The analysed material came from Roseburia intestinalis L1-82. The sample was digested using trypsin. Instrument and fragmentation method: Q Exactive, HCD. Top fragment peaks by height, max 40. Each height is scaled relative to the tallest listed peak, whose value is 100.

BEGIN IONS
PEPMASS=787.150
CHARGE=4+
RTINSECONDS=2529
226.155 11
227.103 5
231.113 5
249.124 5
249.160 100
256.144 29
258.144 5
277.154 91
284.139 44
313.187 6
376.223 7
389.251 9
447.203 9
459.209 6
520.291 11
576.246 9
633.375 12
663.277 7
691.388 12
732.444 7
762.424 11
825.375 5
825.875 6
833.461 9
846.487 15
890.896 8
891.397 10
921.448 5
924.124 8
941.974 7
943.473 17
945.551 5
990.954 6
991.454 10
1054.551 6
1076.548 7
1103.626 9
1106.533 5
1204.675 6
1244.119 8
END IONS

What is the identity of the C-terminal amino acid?
Residue: lysine (K).

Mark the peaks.
m/z 226.155: PK internal
m/z 227.103: PE internal
m/z 231.113: FT-H2O internal
m/z 249.124: FT internal
m/z 249.160: a2
m/z 256.144: PW-CO internal
m/z 258.144: GTV internal
m/z 277.154: b2
m/z 284.139: PW internal
m/z 313.187: SPK internal
m/z 376.223: b3
m/z 389.251: y3
m/z 447.203: PWY internal
m/z 520.291: y4
m/z 576.246: PWYE internal
m/z 633.375: y5
m/z 663.277: PWYES internal
m/z 732.444: y6
m/z 846.487: y7
m/z 924.124: y24+++
m/z 941.974: y17++
m/z 945.551: y8
m/z 1054.551: y19++
m/z 1103.626: y10
m/z 1204.675: y11
m/z 1244.119: y22++

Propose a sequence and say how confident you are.
LYVPWYESPKPEFTGM[+15.9949]TGTVNVLMNKK
Probability correct: 0.99
Also possible: nothing close

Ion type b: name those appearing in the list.
b2 and b3.

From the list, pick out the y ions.
y3, y4, y5, y6, y7, y8, y10, y11, y17, y19, y22 and y24.

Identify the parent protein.
Uncharacterized protein (RIL182_01434, C7GGY8), residues 88 to 114.